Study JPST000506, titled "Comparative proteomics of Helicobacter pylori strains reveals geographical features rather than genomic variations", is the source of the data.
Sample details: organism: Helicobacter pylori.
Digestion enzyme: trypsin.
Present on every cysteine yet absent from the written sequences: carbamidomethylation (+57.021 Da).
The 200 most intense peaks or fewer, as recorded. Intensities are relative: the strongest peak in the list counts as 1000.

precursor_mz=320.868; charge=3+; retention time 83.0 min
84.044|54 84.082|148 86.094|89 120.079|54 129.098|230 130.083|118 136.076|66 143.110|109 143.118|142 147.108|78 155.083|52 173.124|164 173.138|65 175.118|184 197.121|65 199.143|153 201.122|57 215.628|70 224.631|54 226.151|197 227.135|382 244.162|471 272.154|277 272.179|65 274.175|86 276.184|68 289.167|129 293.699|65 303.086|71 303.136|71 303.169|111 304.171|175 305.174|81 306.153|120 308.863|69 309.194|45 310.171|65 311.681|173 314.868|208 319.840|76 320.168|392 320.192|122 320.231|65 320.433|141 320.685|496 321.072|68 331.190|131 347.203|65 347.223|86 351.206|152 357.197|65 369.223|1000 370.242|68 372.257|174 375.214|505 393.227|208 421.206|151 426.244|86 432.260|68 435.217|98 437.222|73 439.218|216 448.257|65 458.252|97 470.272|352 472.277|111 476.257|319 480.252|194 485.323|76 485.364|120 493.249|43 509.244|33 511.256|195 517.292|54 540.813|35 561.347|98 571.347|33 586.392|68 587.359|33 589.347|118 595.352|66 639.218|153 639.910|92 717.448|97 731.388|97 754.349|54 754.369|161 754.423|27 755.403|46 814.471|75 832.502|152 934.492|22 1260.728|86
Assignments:
y2 +PK	244.16
y3 +K	372.26
y5 +TL	586.39
y5²⁺	293.70
b2 +RF	304.17
b3 +A	375.21
b4 +T	476.26
b5 +L	589.35
b6 +K	717.45
y2-NH3	227.14
b3-H2O	357.20
b4-H2O	458.25
a2	276.18
a3	347.22
a5	561.35
p-H2O³⁺	314.87
K-NH3 immonium	84.08
L/I immonium	86.09
F immonium	120.08
b2+i	305.17
Putative peptide: RFATLKPK
Match confidence: almost certain
Elemental formula: C45H77N13O10 | Theoretical neutral mass: 959.5916 Da | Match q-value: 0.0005 | Observed mass: 959.582 Da | Order taken from the database: R1-F2, P7-K8